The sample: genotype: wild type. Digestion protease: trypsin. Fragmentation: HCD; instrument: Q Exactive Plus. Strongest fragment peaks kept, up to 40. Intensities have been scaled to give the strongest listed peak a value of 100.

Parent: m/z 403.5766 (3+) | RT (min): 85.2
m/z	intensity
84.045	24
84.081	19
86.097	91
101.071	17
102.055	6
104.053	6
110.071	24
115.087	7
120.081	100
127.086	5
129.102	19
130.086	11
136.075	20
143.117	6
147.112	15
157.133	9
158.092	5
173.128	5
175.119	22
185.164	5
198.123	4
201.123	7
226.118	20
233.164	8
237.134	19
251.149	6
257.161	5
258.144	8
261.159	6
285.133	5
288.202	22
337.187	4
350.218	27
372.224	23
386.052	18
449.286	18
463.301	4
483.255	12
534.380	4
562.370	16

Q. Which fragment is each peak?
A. 147.112 (y1 +K), 372.224 (y3 +PQ), 237.134 (b2 +VH), 350.218 (b3 +I), 449.286 (b4 +V), 562.370 (b5 +L), 129.102 (y1-18), 130.086 (y1-17), 257.161 (y2-18), 258.144 (y2-17), 483.255 (y4-17), 198.123 (internal-QP-28), 226.118 (internal-QP), 233.164 (internal-LF-28), 251.149 (internal-HI), 261.159 (internal-LF), 463.301 (internal-HIVL), 84.045 (immonium Q-17), 84.081 (immonium K-17), 86.097 (immonium L/I), 101.071 (immonium Q), 110.071 (immonium H), 120.081 (immonium F)

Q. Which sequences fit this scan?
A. VHIVLFQPQK - confident